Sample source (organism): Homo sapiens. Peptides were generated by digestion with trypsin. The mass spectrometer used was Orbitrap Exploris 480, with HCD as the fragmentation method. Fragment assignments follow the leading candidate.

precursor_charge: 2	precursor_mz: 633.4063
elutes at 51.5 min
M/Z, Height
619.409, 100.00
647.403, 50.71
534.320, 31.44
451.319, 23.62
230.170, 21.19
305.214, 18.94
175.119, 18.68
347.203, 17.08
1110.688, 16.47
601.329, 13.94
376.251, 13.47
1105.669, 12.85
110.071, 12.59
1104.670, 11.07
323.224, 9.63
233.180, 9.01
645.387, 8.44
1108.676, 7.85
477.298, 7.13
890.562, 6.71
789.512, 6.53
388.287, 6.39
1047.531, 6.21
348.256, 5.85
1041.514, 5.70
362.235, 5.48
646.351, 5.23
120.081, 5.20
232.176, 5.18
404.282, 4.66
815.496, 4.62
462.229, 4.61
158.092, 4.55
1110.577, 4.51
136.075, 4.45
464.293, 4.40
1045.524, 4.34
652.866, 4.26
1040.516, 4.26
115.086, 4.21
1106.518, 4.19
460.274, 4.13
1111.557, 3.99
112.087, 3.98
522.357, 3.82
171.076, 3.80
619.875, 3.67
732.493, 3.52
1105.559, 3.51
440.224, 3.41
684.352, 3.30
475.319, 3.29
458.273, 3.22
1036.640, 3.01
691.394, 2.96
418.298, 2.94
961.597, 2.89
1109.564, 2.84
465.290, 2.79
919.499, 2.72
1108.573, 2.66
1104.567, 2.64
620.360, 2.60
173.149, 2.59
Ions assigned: 451.319 is y1+ +K(tmtpro); 522.357 is y2+ +A; 619.409 is y3+ +P; 732.493 is y4+ +L; 890.562 is y6+ +GT; 376.251 is b1+ +(tmtpro)-A; 534.320 is b3+ +GT; 647.403 is b4+ +L; 815.496 is b6+ +PA; 348.256 is a1+; 305.214 is cleaved tag
Candidate: (tmtpro)-AGTLPAK(tmtpro) (prob. 0.75); (tmtpro)-ATGLPAK(tmtpro) (prob. 0.15)
The order of two neighbouring residues is in doubt.
Measured neutral mass: 1264.798 Da